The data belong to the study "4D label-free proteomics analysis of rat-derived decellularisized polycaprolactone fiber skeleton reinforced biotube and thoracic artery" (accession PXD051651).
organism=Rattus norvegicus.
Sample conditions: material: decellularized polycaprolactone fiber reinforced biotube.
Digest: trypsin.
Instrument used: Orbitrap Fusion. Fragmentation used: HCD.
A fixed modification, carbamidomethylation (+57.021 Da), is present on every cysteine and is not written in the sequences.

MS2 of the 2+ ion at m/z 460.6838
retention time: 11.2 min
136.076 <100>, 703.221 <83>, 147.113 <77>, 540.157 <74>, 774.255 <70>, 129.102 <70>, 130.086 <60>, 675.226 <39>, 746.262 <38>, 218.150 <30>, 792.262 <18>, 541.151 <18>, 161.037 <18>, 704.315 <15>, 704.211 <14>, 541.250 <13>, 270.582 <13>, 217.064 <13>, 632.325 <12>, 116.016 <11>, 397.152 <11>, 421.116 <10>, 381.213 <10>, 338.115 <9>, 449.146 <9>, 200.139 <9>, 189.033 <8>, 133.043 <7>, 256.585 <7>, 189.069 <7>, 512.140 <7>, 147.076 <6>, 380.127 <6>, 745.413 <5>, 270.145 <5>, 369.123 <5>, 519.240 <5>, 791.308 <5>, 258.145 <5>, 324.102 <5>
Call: M[+15.9949]S[-18.0106]YCYAK, 90%
Theoretical neutral mass: 919.3568 Da
Share of listed intensity explained: 75%
Backbone bonds with an ion: 5 of 6
Protein's organism: Rattus norvegicus
Precursor neutral mass: 919.353 Da
Order not fixed by the main ion series: M1-S2
Marked peaks:
imm. Y 136.076
b5 703.221
y1 147.113
b4 540.157
b6 774.255
y1-H2O 129.102
y1-NH3 130.086
a5 675.226
a6 746.262
y2 218.150
b2 217.064
y3 381.213
y2-H2O 200.139
imm. C(cam) 133.043
a2 189.069
b3 380.127
internal-YC 324.102